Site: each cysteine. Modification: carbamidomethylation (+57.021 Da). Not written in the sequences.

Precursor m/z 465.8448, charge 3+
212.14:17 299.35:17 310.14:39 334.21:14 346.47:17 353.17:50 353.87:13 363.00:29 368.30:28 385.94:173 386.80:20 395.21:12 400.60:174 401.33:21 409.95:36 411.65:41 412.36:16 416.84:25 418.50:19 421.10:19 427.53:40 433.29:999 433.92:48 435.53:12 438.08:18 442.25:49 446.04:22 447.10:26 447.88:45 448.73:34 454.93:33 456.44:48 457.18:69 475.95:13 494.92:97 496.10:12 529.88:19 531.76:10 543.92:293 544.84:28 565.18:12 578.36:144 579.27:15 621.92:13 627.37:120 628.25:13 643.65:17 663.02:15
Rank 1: AAS(ph)PS(ph)PQS(ph)VRR, near certain, 99%
PTMs: phosphorylation on S3, phosphorylation on S5 and phosphorylation on S8 | Chemical formula: C47H85N18O25P3 | Calculated monoisotopic mass: 1394.5146 Da | Bond coverage: 3 of 10 | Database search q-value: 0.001 | Measured neutral mass: 1394.513 Da | Order taken from the database: A1-S3, P4-S5, P6-Q7, S8-R11
Assignments:
433.29: prec-98^3
543.92: y8^2
400.60: b7^2
385.94: y9-98^3
578.36: y9-98^2
627.37: y9^2 or y5-98
494.92: y8-98^2 or y7^2
411.65: y6^2
310.14: b3

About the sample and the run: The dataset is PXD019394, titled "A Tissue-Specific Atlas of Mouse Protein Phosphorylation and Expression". Species of origin: Mus musculus. Tissue protein extracts separated by SDS-PAGE (65 µg), gel slices digested in-gel with trypsin; phosphopeptides enriched by SCX fractionation and IMAC; LC-MS/MS on LTQ-Velos-Orbitrap. Recorded for this sample: run type: fraction series; material: testis; extract: phosphopeptides, SCX-IMAC enrichment; fraction: 3. The peptides result from digestion with trypsin. Fragmented using CID. The fragment scans are low resolution (about ±0.5 m/z).